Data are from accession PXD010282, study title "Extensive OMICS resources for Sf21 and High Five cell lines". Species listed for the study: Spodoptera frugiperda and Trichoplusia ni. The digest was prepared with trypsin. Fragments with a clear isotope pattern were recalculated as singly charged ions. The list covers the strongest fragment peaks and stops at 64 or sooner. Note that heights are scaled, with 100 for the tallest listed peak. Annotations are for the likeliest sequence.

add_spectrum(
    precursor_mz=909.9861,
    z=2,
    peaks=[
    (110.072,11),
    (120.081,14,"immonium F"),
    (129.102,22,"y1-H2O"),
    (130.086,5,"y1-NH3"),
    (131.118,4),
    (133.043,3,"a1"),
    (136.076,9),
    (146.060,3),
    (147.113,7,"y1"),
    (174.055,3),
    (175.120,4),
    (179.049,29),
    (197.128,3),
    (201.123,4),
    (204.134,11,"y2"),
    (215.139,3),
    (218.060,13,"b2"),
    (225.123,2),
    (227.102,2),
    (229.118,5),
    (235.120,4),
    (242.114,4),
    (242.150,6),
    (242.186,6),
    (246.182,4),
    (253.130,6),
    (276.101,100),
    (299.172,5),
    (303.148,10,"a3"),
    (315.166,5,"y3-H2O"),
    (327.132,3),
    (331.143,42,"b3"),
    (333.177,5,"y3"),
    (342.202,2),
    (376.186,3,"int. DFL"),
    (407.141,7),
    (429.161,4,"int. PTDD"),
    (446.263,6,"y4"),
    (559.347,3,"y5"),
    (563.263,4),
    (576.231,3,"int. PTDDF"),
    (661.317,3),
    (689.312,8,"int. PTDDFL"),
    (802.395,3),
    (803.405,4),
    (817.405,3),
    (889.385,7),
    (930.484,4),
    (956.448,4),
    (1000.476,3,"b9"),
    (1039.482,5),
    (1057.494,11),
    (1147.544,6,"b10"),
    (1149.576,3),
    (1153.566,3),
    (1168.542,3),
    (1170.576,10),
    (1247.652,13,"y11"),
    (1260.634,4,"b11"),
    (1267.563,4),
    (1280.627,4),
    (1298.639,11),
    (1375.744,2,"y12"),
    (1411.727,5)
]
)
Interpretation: C(+57.02)GILKPTDDFLILEGK
Confidence: very high
Next best: none
Theoretical neutral mass: 1817.9597 Da
Share of listed intensity explained: 38%
Neutral mass: 1817.958 Da